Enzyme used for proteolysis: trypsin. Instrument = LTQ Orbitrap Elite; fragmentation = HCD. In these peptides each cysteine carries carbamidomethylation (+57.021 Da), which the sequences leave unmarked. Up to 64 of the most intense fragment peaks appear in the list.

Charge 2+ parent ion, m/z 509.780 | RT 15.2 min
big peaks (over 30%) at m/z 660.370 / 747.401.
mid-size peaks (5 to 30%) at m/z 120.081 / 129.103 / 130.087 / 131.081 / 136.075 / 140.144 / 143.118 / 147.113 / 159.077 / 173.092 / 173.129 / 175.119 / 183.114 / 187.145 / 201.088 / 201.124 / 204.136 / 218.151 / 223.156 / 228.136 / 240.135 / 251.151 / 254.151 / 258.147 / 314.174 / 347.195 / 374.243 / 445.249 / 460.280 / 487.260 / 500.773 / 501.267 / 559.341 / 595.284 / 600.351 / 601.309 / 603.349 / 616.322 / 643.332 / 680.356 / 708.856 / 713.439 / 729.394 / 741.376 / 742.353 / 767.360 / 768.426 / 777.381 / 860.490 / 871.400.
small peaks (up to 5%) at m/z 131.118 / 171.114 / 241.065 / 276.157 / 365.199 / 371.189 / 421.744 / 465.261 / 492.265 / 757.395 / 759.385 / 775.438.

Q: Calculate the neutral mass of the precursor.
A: From (m/z − 1.00728) × 2 we get 1017.545 Da.

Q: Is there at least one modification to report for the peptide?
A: No modifications to list.

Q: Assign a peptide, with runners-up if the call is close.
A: ASLSGTQNIK [99%]

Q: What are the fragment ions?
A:
* 147.113 = y1
* 374.243 = y3
* 603.349 = y5
* 660.370 = y6
* 747.401 = y7
* 860.490 = y8
* 159.077 = b2
* 129.103 = y1-H2O
* 130.087 = y1-NH3
* 729.394 = y7-H2O
* 365.199 = y7-H2O++
* 421.744 = y8-H2O++
* 465.261 = y9-H2O++
* 254.151 = b3-H2O
* 131.081 = a2
* 500.773 = prec-H2O++
* 501.267 = prec-NH3++
* 173.129 = int SL-CO
* 183.114 = int SL-H2O
* 201.124 = int SL
* 228.136 = int NI
* 240.135 = int LSG-H2O
* 258.147 = int LSG

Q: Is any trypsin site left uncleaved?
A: No, none.